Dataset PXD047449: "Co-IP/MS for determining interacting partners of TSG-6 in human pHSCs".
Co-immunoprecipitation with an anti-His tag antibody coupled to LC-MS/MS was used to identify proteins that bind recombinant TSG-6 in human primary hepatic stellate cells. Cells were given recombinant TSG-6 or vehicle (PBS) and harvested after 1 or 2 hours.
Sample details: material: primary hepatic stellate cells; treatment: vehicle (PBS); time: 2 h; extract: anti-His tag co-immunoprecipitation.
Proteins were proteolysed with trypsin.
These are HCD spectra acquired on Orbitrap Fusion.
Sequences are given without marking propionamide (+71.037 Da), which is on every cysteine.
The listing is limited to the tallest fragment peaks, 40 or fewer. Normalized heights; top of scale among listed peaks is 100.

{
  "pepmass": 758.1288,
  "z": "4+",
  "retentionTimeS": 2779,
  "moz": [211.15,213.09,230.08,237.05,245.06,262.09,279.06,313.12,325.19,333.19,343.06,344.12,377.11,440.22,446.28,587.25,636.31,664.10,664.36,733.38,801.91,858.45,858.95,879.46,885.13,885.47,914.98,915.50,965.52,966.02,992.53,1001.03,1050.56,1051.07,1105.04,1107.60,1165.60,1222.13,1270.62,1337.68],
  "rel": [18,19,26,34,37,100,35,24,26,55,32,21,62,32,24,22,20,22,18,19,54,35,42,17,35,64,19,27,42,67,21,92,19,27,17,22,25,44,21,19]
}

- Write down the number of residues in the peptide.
  26 residues.

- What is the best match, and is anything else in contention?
  NM[+15.9949]DPLNDNVATLLHQSSDRFVAELWK (firm)

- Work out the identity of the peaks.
  y2 333.19, y3 446.28, y11 1337.68, y12^2+ 733.38, y13^2+ 801.91, y14^2+ 858.45, y15^2+ 914.98, y16^2+ 965.52, y17^2+ 1001.03, y18^2+ 1050.56, y19^2+ 1107.60, y21^2+ 1222.13, y23^3+ 885.13, y23^4+ 664.10, b2 262.09, b3 377.11, b5 587.25, y17-NH3^2+ 992.53, b2-NH3 245.06, b3-CH4SO 313.12, PL internal 211.15, DP internal 213.09, ND internal 230.08, PLN internal 325.19, NDN internal 344.12, DPLN internal 440.22, y23^4+ 13C 664.36, y14^2+ 13C 858.95, y23^3+ 13C 885.47, y16^2+ 13C 966.02, y18^2+ 13C 1051.07